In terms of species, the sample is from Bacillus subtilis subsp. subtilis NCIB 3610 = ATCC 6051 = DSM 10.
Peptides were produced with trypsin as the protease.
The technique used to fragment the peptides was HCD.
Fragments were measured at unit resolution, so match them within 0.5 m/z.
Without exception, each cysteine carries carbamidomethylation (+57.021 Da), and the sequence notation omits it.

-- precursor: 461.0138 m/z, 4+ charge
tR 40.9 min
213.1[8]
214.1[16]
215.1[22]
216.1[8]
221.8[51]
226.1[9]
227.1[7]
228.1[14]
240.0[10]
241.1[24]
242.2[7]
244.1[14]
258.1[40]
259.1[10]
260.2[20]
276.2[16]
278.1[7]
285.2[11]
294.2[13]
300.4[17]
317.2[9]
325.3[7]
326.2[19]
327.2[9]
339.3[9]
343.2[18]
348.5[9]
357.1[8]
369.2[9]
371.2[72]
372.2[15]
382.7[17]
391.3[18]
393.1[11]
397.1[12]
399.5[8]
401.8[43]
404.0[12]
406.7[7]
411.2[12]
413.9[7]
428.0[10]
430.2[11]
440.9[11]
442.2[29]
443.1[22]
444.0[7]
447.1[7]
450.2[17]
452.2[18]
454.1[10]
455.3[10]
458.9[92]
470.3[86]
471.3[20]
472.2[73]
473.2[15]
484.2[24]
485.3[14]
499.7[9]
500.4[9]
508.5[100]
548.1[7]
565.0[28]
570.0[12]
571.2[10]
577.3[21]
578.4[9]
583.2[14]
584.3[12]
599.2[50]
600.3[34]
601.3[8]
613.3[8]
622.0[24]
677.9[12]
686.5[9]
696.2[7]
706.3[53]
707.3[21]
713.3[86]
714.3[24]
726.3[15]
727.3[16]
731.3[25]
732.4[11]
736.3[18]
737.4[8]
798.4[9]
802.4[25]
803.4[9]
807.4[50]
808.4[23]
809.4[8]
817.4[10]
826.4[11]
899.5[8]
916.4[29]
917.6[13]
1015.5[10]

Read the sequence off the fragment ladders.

With a charge of 4+, the precursor at m/z 461.0138 amounts to 1840.026 Da as a neutral molecule.

y fragments, read from the C-terminus, starting with one water and one proton (19.018):
y2 276.2: +257.2 = a gap, perhaps A + W, or C(+57.02) + P, or E + K/Q, or R + T
y4 472.2: +196.0 = a gap, perhaps P + V
y5 600.3: +128.1 = K/Q
y6 731.3: +131.0 = M
y7 802.4: +71.1 = A
y8 916.4: +114.0 = N
y9 1015.5: +99.1 = V
Final y -> MH+: 825.5 = a gap that this step does not resolve

From a start of one proton (1.007), the b ions read from the N-terminal end:
b2 258.1: +257.1 = a gap, perhaps A + W, or C(+57.02) + P, or E + K/Q, or R + T
b3 371.2: +113.1 = L/I
b4 470.3: +99.1 = V
b5 599.2: +128.9 = E
b6 713.3: +114.1 = N
b7 826.4: +113.1 = L/I

Together the steps give <257.1>LVENLVNAM(K/Q)<196.0><257.2>, with each open stretch written as its mass. L stands for leucine or isoleucine, which have the same mass.

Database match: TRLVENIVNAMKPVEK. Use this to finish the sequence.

Gap 257.1 -> TR (257.149)
Gap 196.0 -> PV (196.121)
Gap 257.2 -> EK (257.138)
Calculated mass 1840.024 Da; observed 1840.026 Da.

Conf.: near certain, 99%
Fragment ions: 241.1 b2-NH3, 258.1 b2, 276.2 y2, 343.2 a3, 357.1 y3-H2O or b6 2+, 371.2 b3, 372.2 b3 13C, 401.8 y7 2+, 413.9 b7 2+, 458.9 y8 2+, 470.3 b4, 471.3 b4 13C, 472.2 y4, 473.2 y4 13C, 508.5 y9 2+, 565.0 y10 2+, 583.2 y5-NH3, 599.2 b5, 600.3 y5, 601.3 y5 13C, 622.0 y11 2+, 686.5 y12 2+, 696.2 b6-NH3, 713.3 b6, 731.3 y6, 732.4 y6 13C, 802.4 y7, 803.4 y7 13C, 826.4 b7, 899.5 y8-NH3, 916.4 y8, 917.6 y8 13C, 1015.5 y9